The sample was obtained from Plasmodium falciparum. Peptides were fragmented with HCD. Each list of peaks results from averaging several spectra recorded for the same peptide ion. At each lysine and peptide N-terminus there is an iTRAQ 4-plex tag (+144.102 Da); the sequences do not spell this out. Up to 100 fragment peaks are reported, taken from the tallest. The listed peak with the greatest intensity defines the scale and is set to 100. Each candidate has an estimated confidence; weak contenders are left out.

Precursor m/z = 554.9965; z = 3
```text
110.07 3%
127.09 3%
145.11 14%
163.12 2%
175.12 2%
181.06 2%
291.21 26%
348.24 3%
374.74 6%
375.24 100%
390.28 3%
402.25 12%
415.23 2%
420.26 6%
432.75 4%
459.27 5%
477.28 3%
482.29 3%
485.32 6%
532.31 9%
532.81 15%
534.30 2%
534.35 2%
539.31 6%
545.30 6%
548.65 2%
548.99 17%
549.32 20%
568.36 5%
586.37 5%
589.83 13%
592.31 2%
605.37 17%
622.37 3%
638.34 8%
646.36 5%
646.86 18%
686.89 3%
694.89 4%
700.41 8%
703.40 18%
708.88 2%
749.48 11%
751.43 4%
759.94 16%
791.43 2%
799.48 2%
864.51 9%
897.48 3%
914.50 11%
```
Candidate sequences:
* ILNTNVDGKEK 99%
Mods: only the fixed ones; Elemental formula: C64[13C]9H127N18[15N]3O22; Calculated monoisotopic mass: 1661.9678 Da; Intensity explained: 75%; Order not fixed by the main ion series: G8-K9
Peak labels: {"y4 2+": 375.24, "y1": 291.21, "precursor-NH3 3+": 549.32, "y10 2+": 703.40, "y9 2+": 646.86, "precursor-H2O 3+": 548.99, "intact tag": 145.11, "y8 2+": 589.83, "y2-H2O": 402.25, "y4": 749.48, "b7": 914.50, "y5": 864.51, "y9-NH3 2+": 638.34, "b5": 700.41, "b3": 485.32, "y7 2+": 539.31, "y2": 420.26, "b4-H2O": 568.36, "b4": 586.37, "internal GKE": 459.27, "y10-NH3 2+": 694.89, "y5 2+": 432.75, "y6 2+": 482.29, "b9 2+": 622.37, "b7-NH3": 897.48, "b10 2+": 686.89, "b6": 799.48}